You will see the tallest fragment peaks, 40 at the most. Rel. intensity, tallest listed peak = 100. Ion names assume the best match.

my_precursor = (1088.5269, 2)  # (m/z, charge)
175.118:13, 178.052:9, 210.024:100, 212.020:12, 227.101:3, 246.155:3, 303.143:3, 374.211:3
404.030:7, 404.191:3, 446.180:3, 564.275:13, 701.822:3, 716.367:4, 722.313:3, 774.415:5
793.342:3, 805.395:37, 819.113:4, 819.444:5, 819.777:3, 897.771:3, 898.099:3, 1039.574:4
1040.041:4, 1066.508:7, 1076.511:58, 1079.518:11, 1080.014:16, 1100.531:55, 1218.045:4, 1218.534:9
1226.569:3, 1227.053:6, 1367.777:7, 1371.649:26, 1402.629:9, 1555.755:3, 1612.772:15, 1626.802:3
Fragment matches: no ion series assigned
Peptide candidates: none found
Neutral mass: 2175.039 Da

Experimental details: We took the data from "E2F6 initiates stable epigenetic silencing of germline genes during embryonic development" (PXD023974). The sample was sourced from Mus musculus. Recorded for this sample: strain: E14TG2a embryonic stem cells; material: nuclear extract; genotype: 3xHA-E2F6 expressing; treatment: anti-HA immunoprecipitation. Tandem mass spectra were obtained on Q Exactive Plus.